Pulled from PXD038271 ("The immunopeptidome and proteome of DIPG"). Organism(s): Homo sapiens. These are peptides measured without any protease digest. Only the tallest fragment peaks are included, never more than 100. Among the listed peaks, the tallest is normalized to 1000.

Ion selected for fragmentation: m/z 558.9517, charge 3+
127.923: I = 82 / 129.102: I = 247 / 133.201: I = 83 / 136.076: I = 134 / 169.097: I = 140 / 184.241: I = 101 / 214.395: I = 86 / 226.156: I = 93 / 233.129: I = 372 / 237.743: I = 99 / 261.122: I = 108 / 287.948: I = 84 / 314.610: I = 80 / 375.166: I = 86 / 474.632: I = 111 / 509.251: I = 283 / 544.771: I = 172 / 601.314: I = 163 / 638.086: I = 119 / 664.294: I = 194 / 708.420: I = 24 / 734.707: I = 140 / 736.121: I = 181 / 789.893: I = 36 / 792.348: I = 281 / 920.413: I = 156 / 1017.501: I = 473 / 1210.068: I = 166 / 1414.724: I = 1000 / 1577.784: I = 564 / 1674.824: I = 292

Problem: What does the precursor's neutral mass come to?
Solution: The neutral mass is 1673.833 Da, from (m/z − 1.00728) × 3.

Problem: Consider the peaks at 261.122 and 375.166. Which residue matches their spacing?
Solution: The separation is 114.044, consistent with asparagine (N) at residue mass 114.043.

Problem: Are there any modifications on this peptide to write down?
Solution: No, none.

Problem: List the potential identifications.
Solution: PYNVLAPKGASGTRED
Estimated probability: 99%

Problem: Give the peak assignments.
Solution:
- 664.29: y6
- 792.35: y8
- 1017.50: y10
- 509.25: y10^2+
- 544.77: y11^2+
- 601.31: y12^2+
- 1414.72: y14
- 1577.78: y15
- 261.12: b2
- 375.17: b3
- 233.13: a2
- 169.10: internal AP
- 226.16: internal PK
- 136.08: imm. Y

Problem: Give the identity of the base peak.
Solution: The signal at m/z 1414.724 is annotated y14: the last 14 residues (NVLAPKGASGTRED), charge 1+.